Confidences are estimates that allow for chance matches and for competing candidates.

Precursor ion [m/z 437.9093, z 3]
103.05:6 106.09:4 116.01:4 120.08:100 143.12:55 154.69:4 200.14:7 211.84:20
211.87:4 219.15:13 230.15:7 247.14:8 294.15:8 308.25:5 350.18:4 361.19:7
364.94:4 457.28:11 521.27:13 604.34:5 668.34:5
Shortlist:
* GIFVNIFGGIM[Oxidation]K [0.90]
Precursor mass error: +0.3 ppm
Matched intensity: 79%
Bonds covered: 3 of 11
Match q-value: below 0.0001
From protein: Succinate--CoA ligase [ADP-forming] subunit beta (sucC, P80886)
Position in protein: 313-324
Taxon: Bacillus subtilis
Precursor neutral mass: 1310.706 Da
Order taken from the database: G1-I6, G8-I10, M11-K12
Ion assignments:
294.15 → y2
521.27 → y5
668.34 → y6
230.15 → y2-CH4SO
457.28 → y5-CH4SO
604.34 → y6-CH4SO
143.12 → a2
219.15 → int. FV-CO
247.14 → int. FV
361.19 → int. FVN
120.08 → immonium F

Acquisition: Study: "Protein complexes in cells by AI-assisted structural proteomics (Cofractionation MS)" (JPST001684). Derived from Bacillus subtilis subsp. subtilis str. 168. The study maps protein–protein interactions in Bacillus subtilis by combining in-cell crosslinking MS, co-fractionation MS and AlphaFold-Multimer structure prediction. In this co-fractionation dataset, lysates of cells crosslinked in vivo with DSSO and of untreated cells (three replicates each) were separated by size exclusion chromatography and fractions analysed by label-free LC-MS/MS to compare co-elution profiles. Protease for the digest: trypsin. Instrument = Q Exactive.